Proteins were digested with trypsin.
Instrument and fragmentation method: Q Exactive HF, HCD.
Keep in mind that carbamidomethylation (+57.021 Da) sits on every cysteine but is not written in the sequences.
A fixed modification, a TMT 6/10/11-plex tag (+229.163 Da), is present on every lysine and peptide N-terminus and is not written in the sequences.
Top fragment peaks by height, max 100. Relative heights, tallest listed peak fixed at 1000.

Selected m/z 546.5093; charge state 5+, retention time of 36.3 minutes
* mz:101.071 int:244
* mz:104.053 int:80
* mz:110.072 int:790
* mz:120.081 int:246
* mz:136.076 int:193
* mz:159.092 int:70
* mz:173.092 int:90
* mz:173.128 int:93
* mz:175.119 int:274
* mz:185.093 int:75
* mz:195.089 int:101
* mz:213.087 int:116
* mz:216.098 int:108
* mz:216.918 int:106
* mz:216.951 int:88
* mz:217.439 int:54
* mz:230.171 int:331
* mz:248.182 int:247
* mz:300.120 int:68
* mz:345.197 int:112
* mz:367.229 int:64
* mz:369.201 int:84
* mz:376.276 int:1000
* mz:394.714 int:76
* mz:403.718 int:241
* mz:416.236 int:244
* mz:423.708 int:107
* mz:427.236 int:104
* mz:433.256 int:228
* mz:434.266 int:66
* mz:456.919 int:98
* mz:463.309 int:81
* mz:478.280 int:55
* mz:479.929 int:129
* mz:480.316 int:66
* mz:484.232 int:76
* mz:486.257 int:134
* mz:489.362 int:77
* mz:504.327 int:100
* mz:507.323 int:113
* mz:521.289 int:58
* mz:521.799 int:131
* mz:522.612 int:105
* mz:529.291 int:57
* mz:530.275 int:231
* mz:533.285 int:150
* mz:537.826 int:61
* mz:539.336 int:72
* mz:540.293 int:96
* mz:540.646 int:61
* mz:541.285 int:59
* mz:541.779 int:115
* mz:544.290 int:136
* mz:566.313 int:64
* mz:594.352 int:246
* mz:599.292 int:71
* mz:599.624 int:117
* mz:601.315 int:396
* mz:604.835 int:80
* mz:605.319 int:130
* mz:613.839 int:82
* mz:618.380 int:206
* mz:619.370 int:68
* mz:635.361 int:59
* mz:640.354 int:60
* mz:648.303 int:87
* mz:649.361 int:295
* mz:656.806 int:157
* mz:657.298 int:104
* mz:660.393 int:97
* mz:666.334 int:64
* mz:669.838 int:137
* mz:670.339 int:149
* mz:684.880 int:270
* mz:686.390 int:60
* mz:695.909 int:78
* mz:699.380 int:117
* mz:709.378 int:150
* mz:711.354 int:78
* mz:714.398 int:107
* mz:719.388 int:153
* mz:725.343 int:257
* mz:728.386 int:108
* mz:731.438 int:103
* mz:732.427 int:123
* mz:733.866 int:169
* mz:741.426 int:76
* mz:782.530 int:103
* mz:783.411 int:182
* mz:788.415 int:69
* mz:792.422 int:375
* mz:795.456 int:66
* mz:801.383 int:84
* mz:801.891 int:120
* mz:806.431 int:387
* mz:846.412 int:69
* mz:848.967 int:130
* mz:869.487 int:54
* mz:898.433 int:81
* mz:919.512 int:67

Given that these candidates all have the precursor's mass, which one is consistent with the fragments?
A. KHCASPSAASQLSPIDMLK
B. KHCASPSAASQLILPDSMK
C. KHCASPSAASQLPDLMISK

B fits best.

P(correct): 99%
Identified fragments:
376.276  y1
507.323  y2
594.352  y3
709.378  y4
806.431  y5
403.718  y5(2+)
919.512  y6
795.456  y13(2+)
478.280  b4(2+)
521.799  b5(2+)
613.839  b7(2+)
649.361  b8(2+)
684.880  b9(2+)
456.919  b9(3+)
728.386  b10(2+)
792.422  b11(2+)
848.967  b12(2+)
566.313  b12(3+)
788.415  y5-H2O
394.714  y5-H2O(2+)
604.835  b7-H2O(2+)
605.319  b7-NH3(2+)
640.354  b8-H2O(2+)
719.388  b10-H2O(2+)
783.411  b11-H2O(2+)
300.120  internal-PDS
101.071  Q immonium
104.053  M immonium
110.072  H immonium
230.171  tag ion